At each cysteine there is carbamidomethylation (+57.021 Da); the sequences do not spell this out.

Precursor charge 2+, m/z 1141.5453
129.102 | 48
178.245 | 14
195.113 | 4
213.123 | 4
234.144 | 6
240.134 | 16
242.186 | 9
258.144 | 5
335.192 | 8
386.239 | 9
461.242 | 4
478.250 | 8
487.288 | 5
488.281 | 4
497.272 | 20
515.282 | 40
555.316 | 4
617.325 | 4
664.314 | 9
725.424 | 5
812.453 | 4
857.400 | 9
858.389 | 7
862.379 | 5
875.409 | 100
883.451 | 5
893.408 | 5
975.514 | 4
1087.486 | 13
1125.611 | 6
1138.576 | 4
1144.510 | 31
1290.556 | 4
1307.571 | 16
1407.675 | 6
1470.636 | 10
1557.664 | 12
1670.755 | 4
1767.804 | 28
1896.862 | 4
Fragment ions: 129.102 is y1-H2O, 234.144 is y2, 240.134 is b3-H2O, 242.186 is internal-IK, 258.144 is b3, 335.192 is y3, 386.239 is b4, 461.242 is internal-PLSY, 478.250 is y4, 487.288 is a5, 497.272 is b5-H2O, 515.282 is b5, 664.314 is y6, 725.424 is b7, 812.453 is b8, 857.400 is y8-H2O, 858.389 is y8-NH3, 875.409 is y8, 975.514 is b9, 1087.486 is y10, 1138.576 is b10, 1144.510 is y11, 1290.556 is y12-NH3, 1307.571 is y12, 1407.675 is b13, 1470.636 is y13, 1557.664 is y14, 1670.755 is y15, 1767.804 is y16, 1896.862 is y17
Shortlist:
* GSIKEPLSYYGPDPNGEE[+14.0157]TSK (highly likely)
Mods: methylation on E18; Chemical formula: C100H152N24O37; Error: +0.4 ppm; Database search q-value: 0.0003; Neutral mass: 2281.076 Da

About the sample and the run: Sample organism: Prevotella intermedia ATCC 25611 = DSM 20706. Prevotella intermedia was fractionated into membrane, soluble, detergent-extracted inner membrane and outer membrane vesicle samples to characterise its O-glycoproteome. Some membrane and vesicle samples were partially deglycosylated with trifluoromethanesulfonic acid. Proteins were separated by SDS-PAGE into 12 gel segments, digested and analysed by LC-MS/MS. Sample conditions: strain: ATCC 25611. Proteins were proteolysed with trypsin. Source instrument: Orbitrap Fusion Lumos.